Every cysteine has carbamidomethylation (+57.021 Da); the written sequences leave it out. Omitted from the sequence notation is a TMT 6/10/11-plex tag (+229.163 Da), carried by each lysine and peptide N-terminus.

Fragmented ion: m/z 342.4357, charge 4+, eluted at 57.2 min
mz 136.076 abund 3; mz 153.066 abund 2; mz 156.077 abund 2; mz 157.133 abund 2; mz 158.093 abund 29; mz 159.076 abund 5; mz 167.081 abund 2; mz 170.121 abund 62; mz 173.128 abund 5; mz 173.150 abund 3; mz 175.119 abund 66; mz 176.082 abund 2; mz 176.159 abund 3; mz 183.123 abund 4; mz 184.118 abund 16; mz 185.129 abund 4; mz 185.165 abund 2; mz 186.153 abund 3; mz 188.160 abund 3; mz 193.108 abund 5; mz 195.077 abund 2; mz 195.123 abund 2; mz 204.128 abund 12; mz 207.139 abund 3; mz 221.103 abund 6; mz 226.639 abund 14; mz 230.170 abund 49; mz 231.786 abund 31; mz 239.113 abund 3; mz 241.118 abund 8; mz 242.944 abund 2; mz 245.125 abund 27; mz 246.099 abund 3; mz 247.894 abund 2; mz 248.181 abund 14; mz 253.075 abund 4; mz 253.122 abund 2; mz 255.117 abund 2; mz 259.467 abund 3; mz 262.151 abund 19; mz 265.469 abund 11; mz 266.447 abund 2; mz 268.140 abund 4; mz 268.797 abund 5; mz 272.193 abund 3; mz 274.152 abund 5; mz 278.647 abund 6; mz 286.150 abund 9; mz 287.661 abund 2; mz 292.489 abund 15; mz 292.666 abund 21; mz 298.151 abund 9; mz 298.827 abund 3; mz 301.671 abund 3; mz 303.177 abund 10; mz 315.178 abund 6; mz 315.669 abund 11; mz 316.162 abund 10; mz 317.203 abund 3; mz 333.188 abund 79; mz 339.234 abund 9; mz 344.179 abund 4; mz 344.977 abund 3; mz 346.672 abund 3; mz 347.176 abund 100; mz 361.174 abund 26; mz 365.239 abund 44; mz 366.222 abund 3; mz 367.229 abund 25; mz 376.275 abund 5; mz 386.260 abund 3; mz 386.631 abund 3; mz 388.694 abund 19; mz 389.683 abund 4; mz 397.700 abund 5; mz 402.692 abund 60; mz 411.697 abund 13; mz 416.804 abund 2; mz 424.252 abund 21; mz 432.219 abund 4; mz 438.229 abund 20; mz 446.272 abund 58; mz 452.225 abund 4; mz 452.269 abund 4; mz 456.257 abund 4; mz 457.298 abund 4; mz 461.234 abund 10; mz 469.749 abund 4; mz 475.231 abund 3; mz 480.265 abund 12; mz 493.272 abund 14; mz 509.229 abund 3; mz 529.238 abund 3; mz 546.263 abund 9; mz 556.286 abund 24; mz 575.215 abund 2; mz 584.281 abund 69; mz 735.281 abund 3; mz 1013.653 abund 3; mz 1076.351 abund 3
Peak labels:
- y1+ +R, 175.119
- y2+ +S, 262.151
- y3+ +A, 333.188
- y4+ +I, 446.272
- b1+ +H, 367.229
- b1++, 184.118
- b2+ +G, 424.252
- b3+ +C, 584.281
- b4++ +H, 361.174
- b4+++, 241.118
- b5++ +T, 411.697
- b6++ +V, 461.234
- y1-NH3+, 158.093
- y2-NH3+, 245.125
- y3-H2O+, 315.178
- y3-NH3+, 316.162
- b5-H2O++, 402.692
- b6-H2O++, 452.225
- a1+, 339.234
- a3+, 556.286
- IA-CO internal, 157.133
- AS internal, 159.076
- IA internal, 185.129
- HT-H2O internal, 221.103
- HT internal, 239.113
- intact tag, 230.170
Plausible peptides:
1. HGCHTVIASR - very strong, 99%
Modifications: only the fixed ones
Elemental formula: C54[13C]4H96N19[15N]O16S
Precursor mass error: -0.1 ppm
Backbone bonds with an ion: 9 of 9
From protein: Peroxisomal 2,4-dienoyl-CoA reductase [(3E)-enoyl-CoA-producing] (DECR2, Q9NUI1)
Protein positions: 51-60
Taxon: Homo sapiens
Observed mass: 1365.714 Da

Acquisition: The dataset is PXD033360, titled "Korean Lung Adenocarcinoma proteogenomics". Organism: Homo sapiens. Sample details: material: lung tissue; clinical group: never-smoker lung adenocarcinoma without EGFR or ALK alteration; extract: tryptic peptides, high-pH reversed-phase fraction, global proteome; fraction: 7. Proteins were digested with trypsin. The spectra come from Q Exactive, and fragmentation was by HCD.